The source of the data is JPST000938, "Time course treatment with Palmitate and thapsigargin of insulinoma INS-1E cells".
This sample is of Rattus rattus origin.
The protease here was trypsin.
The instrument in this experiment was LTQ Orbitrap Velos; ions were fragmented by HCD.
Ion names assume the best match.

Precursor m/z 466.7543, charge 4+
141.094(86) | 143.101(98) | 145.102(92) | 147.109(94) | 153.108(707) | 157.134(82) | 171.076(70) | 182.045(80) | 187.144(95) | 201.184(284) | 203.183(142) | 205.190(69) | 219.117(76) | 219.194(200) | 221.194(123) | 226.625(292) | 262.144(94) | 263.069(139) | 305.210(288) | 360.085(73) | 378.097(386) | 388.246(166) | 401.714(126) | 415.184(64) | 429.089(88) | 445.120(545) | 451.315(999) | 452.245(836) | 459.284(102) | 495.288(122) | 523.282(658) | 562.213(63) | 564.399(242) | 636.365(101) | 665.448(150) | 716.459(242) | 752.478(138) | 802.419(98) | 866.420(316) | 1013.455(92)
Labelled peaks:
451.315	y1
564.399	y2
665.448	y3
752.478	y4
452.245	b1
523.282	b2
636.365	b3
866.420	b5
1013.455	b6
459.284	b2-CH4SO
802.419	b5-CH4SO
495.288	a2
263.069	internal DM(ox)
378.097	internal DDM(ox)
415.184	internal ALDD
305.210	cleaved tag
Candidates:
- (itraq8)-M(ox)ALDDM(ox)VSTLK(itraq8) [confident]
Molecular formula: C65[13C]14H138N18[15N]2O26S2
Monoisotopic mass: 1862.9943 Da
Intensity explained: 54%
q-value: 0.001
Neutral mass: 1862.988 Da
Stretches of unproven order: none